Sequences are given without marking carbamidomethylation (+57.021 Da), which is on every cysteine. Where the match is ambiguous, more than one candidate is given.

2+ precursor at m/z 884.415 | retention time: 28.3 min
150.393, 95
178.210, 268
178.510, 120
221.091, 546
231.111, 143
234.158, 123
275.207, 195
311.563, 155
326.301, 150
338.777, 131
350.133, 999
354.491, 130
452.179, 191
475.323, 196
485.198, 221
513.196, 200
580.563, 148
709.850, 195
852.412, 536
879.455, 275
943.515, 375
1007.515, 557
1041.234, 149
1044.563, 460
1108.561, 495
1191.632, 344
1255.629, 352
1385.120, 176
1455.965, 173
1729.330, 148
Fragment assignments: 221.09 -> b2, 275.21 -> y2, 350.13 -> b3, 475.32 -> y4, 485.20 -> a4, 513.20 -> b4, 709.85 -> y13++, 852.41 -> prec-CH4SO++, 879.46 -> y8, 943.52 -> y10-CH4SO, 1007.52 -> y10, 1044.56 -> y11-CH4SO, 1108.56 -> y11, 1191.63 -> y12-CH4SO, 1255.63 -> y12
Match: YGEYFTGAM[Oxidation]GAESIKK
Est. probability: 99%
Competing matches: none
Molecular formula: C79H118N18O26S
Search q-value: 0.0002
From protein: DNA-directed RNA polymerase subunit beta' (rpoC, A0QS66)
Position in protein: 248-263
Species: Mycolicibacterium smegmatis
Precursor neutral mass: 1766.815 Da
Residues whose order the peaks leave open: Y1-G2, G7-A8, M9-E12, S13-I14

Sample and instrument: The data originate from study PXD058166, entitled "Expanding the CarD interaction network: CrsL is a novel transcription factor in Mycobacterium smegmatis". The sample under study is from Mycolicibacterium smegmatis. The digesting enzyme was trypsin. Instrument: Orbitrap Fusion Lumos (fragmentation by HCD).